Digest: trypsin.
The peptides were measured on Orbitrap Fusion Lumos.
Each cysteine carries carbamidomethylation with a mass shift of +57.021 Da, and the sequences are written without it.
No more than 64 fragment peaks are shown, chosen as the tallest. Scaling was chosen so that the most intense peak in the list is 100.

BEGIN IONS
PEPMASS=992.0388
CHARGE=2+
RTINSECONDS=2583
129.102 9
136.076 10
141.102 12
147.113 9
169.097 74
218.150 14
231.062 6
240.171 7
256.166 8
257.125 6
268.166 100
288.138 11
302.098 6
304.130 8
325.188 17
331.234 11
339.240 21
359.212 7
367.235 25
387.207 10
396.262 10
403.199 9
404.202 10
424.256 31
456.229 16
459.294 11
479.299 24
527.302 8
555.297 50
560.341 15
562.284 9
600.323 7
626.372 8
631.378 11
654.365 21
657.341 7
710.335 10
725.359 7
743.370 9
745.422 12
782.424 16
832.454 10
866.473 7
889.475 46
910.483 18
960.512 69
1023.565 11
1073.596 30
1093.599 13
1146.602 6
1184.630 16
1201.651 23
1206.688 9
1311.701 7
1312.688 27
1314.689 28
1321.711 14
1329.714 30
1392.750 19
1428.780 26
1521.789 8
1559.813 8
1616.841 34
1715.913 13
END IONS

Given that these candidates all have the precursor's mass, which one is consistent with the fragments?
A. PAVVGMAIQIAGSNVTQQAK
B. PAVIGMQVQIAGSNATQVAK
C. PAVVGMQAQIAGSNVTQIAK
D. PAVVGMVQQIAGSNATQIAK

It is D, PAVVGMVQQIAGSNATQIAK. Matched b and y ions by option: 11 for A, 5 for B, 14 for C and 26 for D.

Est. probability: 99%
Annotated peaks: 129.102: y1-18, 141.102: a2, 147.113: y1, 169.097: b2, 218.150: y2, 240.171: a3, 256.166: int. VVG, 257.125: int. QQ, 268.166: b3, 288.138: int. VGM, 331.234: y3, 339.240: a4, 367.235: b4, 387.207: int. VVGM, 396.262: a5, 424.256: b5, 459.294: y4, 527.302: a6, 555.297: b6, 560.341: y5, 626.372: a7, 631.378: y6, 654.365: b7, 745.422: y7, 782.424: b8, 832.454: y8, 889.475: y9, 910.483: b9, 960.512: y10, 1023.565: b10, 1073.596: y11, 1184.630: y12-17, 1201.651: y12, 1311.701: y13-18, 1312.688: y13-17, 1329.714: y13, 1428.780: y14, 1559.813: y15, 1616.841: y16, 1715.913: y17